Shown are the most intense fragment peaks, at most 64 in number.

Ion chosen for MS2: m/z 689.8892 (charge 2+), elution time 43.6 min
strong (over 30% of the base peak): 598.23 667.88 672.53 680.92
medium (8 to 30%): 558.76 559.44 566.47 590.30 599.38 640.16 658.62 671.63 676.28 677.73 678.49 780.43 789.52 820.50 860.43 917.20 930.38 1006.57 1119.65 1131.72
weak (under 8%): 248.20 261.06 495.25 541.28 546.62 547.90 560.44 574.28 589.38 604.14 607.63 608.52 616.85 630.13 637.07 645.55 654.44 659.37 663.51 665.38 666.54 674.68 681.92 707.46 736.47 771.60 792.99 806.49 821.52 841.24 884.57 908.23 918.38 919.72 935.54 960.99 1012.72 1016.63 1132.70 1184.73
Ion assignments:
248.20	y2 +TK
559.44	y5 +PVD
672.53	y6 +L
771.60	y7 +V
884.57	y8 +I
1012.72	y9 +K
1184.73	y11 +GD
495.25	b4
608.52	b5 +I
707.46	b6 +V
820.50	b7 +L
1016.63	b9 +PV
1131.72	b10 +D
566.47	b10^2
654.44	y6-H2O
590.30	b5-H2O
680.92	precursor-H2O^2
560.44	y5 iso1
821.52	b7 iso1
1132.70	b10 iso1
Top hit: [Carbamidomethyl]-HGDKIVLPVDTK - 0.50; H[Carbamidomethyl]GDKIVLPVDTK - 0.15; HGD[Carbamidomethyl]KIVLPVDTK - 0.05

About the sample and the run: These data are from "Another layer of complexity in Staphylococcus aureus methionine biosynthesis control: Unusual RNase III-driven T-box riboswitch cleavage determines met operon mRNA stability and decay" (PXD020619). Biological source: Staphylococcus aureus subsp. aureus str. Newman. Recorded for this sample: strain: Newman; material: cells; medium: chemically defined medium without methionine; treatment: methionine addition after methionine deprivation; dose: 10 mM methionine; time: 240 min after methionine addition; method: Orbitrap Elite, label-free. Peptides were generated by digestion with trypsin. Peptides were fragmented with CID. MS2 resolution: low (0.5 m/z tolerance).